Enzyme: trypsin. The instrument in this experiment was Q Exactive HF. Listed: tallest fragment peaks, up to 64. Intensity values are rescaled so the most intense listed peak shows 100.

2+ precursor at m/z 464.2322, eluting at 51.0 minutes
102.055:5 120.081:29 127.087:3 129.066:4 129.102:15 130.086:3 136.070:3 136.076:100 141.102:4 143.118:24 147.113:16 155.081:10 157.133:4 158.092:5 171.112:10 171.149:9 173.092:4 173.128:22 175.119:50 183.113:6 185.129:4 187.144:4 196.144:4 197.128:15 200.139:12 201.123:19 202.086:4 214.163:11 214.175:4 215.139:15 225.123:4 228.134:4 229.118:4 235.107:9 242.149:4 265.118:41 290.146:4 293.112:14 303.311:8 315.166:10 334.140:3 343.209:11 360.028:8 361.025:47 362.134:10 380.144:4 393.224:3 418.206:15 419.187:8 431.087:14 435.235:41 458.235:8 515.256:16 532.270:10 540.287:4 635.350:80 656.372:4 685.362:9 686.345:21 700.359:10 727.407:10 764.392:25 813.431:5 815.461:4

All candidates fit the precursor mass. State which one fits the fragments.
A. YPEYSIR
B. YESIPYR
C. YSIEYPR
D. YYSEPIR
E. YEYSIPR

Result: B, YESIPYR. Matches (b and y ions) = 2 for A, 6 for B, 3 for C, 2 for D and 4 for E.

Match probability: 98%
Identified fragments: [(102.055, "Imm-E"), (136.076, "Imm-Y"), (158.092, "y1-NH3"), (173.128, "SI-CO internal"), (175.119, "y1"), (183.113, "SI-H2O internal"), (201.123, "SI internal"), (265.118, "a2"), (293.112, "b2"), (362.134, "b3-H2O"), (380.144, "b3"), (418.206, "y3-NH3"), (435.235, "y3"), (635.350, "y5"), (764.392, "y6")]